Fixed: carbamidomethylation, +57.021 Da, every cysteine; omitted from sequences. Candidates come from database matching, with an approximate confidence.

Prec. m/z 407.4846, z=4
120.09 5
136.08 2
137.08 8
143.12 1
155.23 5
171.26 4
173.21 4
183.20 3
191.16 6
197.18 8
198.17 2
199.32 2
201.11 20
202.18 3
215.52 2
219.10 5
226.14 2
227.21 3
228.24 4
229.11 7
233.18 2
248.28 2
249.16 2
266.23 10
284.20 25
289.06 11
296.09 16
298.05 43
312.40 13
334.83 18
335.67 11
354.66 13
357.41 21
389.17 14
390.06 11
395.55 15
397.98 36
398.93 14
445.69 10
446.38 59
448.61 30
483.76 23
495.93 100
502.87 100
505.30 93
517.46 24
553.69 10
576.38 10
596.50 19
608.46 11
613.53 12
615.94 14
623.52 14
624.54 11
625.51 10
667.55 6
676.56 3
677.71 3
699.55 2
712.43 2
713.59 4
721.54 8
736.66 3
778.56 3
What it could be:
1. IK[Label:13C(6)15N(2)]EPFIINEK[Label:13C(6)15N(2)]DEK[Label:13C(6)15N(2)] 99%
Modifications: a heavy SILAC label on K2, a heavy SILAC label on K10 and a heavy SILAC label on K13; Calculated mass: 1625.9091 Da; Error: +0.1 ppm; Explained intensity: 44%; Bonds covered: 7 of 12; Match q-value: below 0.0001; From protein: DUF5067 domain-containing protein (NWMN_0753, A0A0H3K6U8)
Interpreted peaks:
120.09 5 immonium F
136.08 2 ?
137.08 8 y1-H2O
143.12 1 ?
155.23 5 y1
171.26 4 ?
173.21 4 ?
183.20 3 ?
191.16 6 ?
197.18 8 ?
198.17 2 ?
199.32 2 ?
201.11 20 ?
202.18 3 ?
215.52 2 ?
219.10 5 ?
226.14 2 ?
227.21 3 ?
228.24 4 ?
229.11 7 ?
233.18 2 b2-NH3
248.28 2 ?
249.16 2 ?
266.23 10 y2-H2O
284.20 25 y2
289.06 11 ?
296.09 16 ?
298.05 43 y7+++
312.40 13 b5++
334.83 18 ?
335.67 11 ?
354.66 13 ?
357.41 21 ?
389.17 14 ?
390.06 11 ?
395.55 15 ?
397.98 36 ?
398.93 14 ?
445.69 10 ?
446.38 59 y7++
448.61 30 b11+++
483.76 23 ?
495.93 100 ?
502.87 100 y8++
505.30 93 y12+++
517.46 24 ?
553.69 10 ?
576.38 10 y9++
596.50 19 ?
608.46 11 ?
613.53 12 ?
615.94 14 ?
623.52 14 b5
624.54 11 ?
625.51 10 ?
667.55 6 ?
676.56 3 ?
677.71 3 ?
699.55 2 ?
712.43 2 ?
713.59 4 ?
721.54 8 ?
736.66 3 ?
778.56 3 y6

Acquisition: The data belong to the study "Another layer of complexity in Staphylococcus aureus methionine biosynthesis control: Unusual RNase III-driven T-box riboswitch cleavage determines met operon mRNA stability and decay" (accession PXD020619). The sample material stems from Staphylococcus aureus subsp. aureus str. Newman. Conditions of this sample: strain: Newman; material: cells; medium: chemically defined medium without methionine; treatment: methionine addition after methionine deprivation; dose: 10 mM methionine. Cleavage enzyme: trypsin. MS2 resolution: low (0.5 m/z tolerance).